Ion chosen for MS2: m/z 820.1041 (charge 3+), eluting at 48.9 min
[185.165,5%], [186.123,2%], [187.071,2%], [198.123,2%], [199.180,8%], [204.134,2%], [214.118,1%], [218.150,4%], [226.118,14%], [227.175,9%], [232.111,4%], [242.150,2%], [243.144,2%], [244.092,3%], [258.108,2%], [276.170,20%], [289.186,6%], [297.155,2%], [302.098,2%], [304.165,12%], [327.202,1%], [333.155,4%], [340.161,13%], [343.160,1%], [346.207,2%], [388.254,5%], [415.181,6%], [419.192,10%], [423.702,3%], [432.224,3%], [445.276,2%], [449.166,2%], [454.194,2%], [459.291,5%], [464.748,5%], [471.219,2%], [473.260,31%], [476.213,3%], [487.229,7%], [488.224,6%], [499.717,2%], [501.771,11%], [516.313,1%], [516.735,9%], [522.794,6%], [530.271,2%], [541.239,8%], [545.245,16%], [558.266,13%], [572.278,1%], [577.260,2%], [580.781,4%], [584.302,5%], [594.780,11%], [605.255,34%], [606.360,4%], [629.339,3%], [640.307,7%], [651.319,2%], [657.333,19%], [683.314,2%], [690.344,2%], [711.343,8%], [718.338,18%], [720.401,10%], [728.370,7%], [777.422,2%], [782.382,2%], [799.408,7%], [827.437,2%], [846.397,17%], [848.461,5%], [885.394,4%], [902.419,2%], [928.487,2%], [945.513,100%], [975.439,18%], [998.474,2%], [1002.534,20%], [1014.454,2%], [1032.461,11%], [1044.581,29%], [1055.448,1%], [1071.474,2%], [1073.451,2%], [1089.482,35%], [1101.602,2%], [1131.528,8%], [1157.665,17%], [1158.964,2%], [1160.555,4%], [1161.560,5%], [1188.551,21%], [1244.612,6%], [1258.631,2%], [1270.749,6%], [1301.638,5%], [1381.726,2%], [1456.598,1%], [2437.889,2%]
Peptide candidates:
1) (+57.02)-VFDGELQEGGVLIVPQNFAVAAK (likely)
Observed mass: 2457.290 Da
Peak assignments: 218.150 is y2 | 289.186 is y3 | 388.254 is y4 | 459.291 is y5 | 606.360 is y6 | 720.401 is y7 | 848.461 is y8 | 945.513 is y9 | 473.260 is y9²⁺ | 1044.581 is y10 | 522.794 is y10²⁺ | 1157.665 is y11 | 1270.749 is y12 | 304.165 is b2 | 419.192 is b3 | 476.213 is b4 | 605.255 is b5 | 718.338 is b6 | 846.397 is b7 | 975.439 is b8 | 1032.461 is b9 | 1089.482 is b10 | 1188.551 is b11 | 1301.638 is b12 | 928.487 is y9-NH3 | 464.748 is y9-NH3²⁺ | 1014.454 is b9-H2O | 1071.474 is b10-H2O | 276.170 is a2 | 577.260 is a5 | 690.344 is a6 | 1160.555 is a11 | 187.071 is int. GE | 198.123 is int. PQ-CO | 199.180 is int. LI-CO | 214.118 is int. GGV | 226.118 is int. PQ | 227.175 is int. LI | 242.150 is int. LQ | 244.092 is int. EGG | 258.108 is int. QE | 302.098 is int. DGE | 327.202 is int. GGVL | 333.155 is int. NFA | 340.161 is int. PQN | 343.160 is int. EGGV | 415.181 is int. DGEL | 432.224 is int. NFAV | 449.166 is int. FDGE | 487.229 is int. PQNF | 558.266 is int. PQNFA | 657.333 is int. PQNFAV | 1161.560 is a11 M+1

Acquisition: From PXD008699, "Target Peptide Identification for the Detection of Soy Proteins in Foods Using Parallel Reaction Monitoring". Sample origin: Glycine max. Experimental condition: material: seed (soy ingredient); extract: Tris-HCl urea DTT PVPP buffer, tryptic digest. Peptides were generated by digestion with trypsin. Data were collected with HCD fragmentation on Q Exactive.